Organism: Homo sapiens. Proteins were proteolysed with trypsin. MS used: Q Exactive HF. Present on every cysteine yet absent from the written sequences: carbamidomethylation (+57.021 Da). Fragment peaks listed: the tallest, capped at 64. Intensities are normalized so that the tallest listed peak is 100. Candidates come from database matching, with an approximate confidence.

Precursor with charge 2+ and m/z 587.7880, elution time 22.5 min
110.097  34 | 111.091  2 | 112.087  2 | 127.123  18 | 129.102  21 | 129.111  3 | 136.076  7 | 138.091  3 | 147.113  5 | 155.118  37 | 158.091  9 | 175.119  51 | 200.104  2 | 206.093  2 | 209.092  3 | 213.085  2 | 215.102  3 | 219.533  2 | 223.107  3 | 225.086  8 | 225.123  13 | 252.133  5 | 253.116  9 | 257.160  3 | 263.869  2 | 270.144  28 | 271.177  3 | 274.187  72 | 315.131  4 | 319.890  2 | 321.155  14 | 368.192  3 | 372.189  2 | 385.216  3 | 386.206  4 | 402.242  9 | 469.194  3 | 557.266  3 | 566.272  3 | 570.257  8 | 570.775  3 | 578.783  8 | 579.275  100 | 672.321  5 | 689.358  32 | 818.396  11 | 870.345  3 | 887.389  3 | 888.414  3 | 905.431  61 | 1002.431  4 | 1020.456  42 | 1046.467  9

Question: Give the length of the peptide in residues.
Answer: Its length is 10 residues.

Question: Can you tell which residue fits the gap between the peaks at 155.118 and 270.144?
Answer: Measured gap 115.026 versus residue mass 115.027: a match to aspartate (D).

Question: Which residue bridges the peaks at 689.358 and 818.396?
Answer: Taking the difference yields 129.038, in agreement with glutamate (E), residue mass 129.043.

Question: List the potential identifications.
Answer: [+26.0157]-KDSETGENIR
Confidence: probable

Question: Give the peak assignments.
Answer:
imm. R-NH3: 112.087
a1: 127.123
b1: 155.118
y1-NH3: 158.091
y1: 175.119
b2-H2O: 252.133
b2-NH3: 253.116
b2: 270.144
y2-NH3: 271.177
y3-NH3: 385.216
y3: 402.242
b4-NH3: 469.194
prec-H2O++: 578.783
prec-NH3++: 579.275
y6: 689.358
y7: 818.396
b8-NH3: 870.345
y8-NH3: 888.414
y8: 905.431
y9: 1020.456

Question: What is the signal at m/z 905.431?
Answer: m/z 905.431 is assigned as y8, that is, the last 8 residues (SETGENIR), charge 1+.

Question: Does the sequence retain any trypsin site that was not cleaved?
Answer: No cut occurred after K1, so the count is 1.

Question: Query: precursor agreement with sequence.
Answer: Error in ppm: -1.0 (calculated m/z 587.7886).